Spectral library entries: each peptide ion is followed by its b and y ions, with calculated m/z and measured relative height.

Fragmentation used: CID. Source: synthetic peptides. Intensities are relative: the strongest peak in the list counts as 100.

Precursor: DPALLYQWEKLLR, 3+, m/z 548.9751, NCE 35
213.087 4 b2
284.124 19 b3
397.208 16 b4
401.287 1 y3
422.756 3 y6^2
486.785 5 y7^2
510.292 21 b5
568.317 50 y8^2
624.859 100 y9^2
673.356 2 b6
681.401 45 y10^2
716.919 35 y11^2

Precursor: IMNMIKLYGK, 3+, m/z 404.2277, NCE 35
147.113 4 y1
184.102 1 y3^2
204.134 12 y2
240.644 2 y4^2
245.132 26 b2
304.692 2 y5^2
359.175 5 b3
361.234 32 y6^2
366.201 82 b6^2
367.198 51 y3
422.743 3 b7^2
426.754 2 y7^2
480.282 28 y4
483.776 100 y8^2
490.215 10 b4
504.274 6 b8^2
532.785 5 b9^2
549.296 78 y9^2
603.299 1 b5
608.377 2 y5
731.394 6 b6

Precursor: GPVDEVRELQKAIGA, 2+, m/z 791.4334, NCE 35
331.198 1 y4
369.177 3 b4
441.719 4 b8^2
459.293 4 y5
493.293 3 y9^2
498.219 3 b5
542.827 3 y10^2
562.291 3 b10^2
587.351 3 y6
597.288 3 b6
607.349 5 y11^2
626.338 17 b11^2
661.857 100 b12^2
664.862 2 y12^2
700.435 6 y7
714.396 2 y13^2
718.399 96 b13^2
746.910 21 b14^2
753.389 6 b7
762.923 16 y14^2
882.432 6 b8
985.579 3 y9
995.516 20 b9
1084.647 3 y10
1123.574 37 b10
1213.690 2 y11
1251.669 7 b11
1328.717 2 y12

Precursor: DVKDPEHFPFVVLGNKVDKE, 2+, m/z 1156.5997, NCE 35
343.198 1 b3
391.182 1 y3
458.225 17 b4
490.251 2 y4
555.277 1 b5
606.788 2 b10^2
618.346 2 y5
684.320 4 b6
732.389 2 y6
789.410 12 y7
790.909 8 b14^2
814.943 6 y14^2
821.379 8 b7
847.930 2 b15^2
879.465 2 y15^2
902.494 15 y8
911.978 5 b16^2
927.991 100 y16^2
961.512 10 b17^2
968.447 29 b8
985.505 16 y17^2
1001.563 13 y9
1019.026 58 b18^2
1049.552 10 y18^2
1065.500 3 b9
1083.073 43 b19^2
1099.086 65 y19^2
1100.631 7 y10
1212.568 3 b10
1247.699 2 y11
1311.637 10 b11
1344.752 48 y12
1410.705 10 b12
1491.821 13 y13
1523.789 9 b13
1580.811 6 b14
1628.880 8 y14
1694.854 3 b15
1822.949 2 b16
1854.975 25 y16
1970.002 1 y17

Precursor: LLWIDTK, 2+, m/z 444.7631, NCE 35
227.175 28 b2
248.160 11 y2
331.679 4 y5^2
363.187 3 y3
413.255 5 b3
476.271 10 y4
526.339 1 b4
641.366 10 b5
662.351 100 y5
775.435 4 y6

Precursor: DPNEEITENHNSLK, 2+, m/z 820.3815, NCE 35
456.173 3 b4
461.272 4 y4
585.215 7 b5
598.331 3 y5
657.320 3 y11^2
698.299 9 b6
712.374 8 y6
714.342 12 y12^2
747.329 1 b13^2
762.868 100 y13^2
799.347 2 b7
841.416 5 y7
928.389 4 b8
942.464 23 y8
1042.432 1 b9
1055.548 12 y9
1179.491 3 b10
1184.591 10 y10
1293.534 2 b11
1313.633 5 y11
1493.650 4 b13

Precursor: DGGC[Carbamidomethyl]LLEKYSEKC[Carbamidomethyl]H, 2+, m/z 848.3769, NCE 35
316.107 9 y2
390.108 4 b4
444.202 8 y3
503.192 6 b5
573.245 4 y4
597.285 2 y9^2
616.276 6 b6
626.779 1 b11^2
653.827 6 y10^2
660.277 17 y5
690.827 2 b12^2
733.842 8 y11^2
745.319 10 b7
762.353 15 y12^2
770.842 34 b13^2
790.863 100 y13^2
823.340 25 y6
873.413 3 b8
951.435 28 y7
1036.477 16 b9
1080.478 22 y8
1123.509 6 b10
1193.562 14 y9
1252.551 15 b11
1306.646 4 y10
1380.646 17 b12
1523.698 2 y12
1540.677 10 b13

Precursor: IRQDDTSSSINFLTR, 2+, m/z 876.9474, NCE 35
270.192 3 b2
389.251 2 y3
398.251 2 b3
513.278 30 b4
536.319 3 y4
609.291 1 b11^2
628.305 78 b5
650.362 7 y5
682.826 4 b12^2
729.353 3 b6
763.446 5 y6
816.385 2 b7
820.405 2 y14^2
850.478 9 y7
903.417 2 b8
937.510 8 y8
990.449 4 b9
1024.542 12 y9
1103.533 5 b10
1125.590 100 y10
1217.576 7 b11
1240.617 37 y11
1355.644 7 y12
1364.644 5 b12
1477.728 4 b13
1483.702 10 y13
1578.776 4 b14

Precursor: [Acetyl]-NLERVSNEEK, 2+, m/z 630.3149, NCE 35
270.145 4 b2
276.155 22 y2
303.640 3 y5^2
399.187 3 b3
405.198 3 y3
431.225 18 y7^2
492.741 6 b8^2
495.746 3 y8^2
519.241 7 y4
552.288 17 y9^2
555.289 20 b4
557.262 2 b9^2
606.273 18 y5
654.357 17 b5
705.341 11 y6
741.389 17 b6
855.432 27 b7
861.442 7 y7
984.474 100 b8
990.485 6 y8
1103.569 2 y9
1113.517 64 b9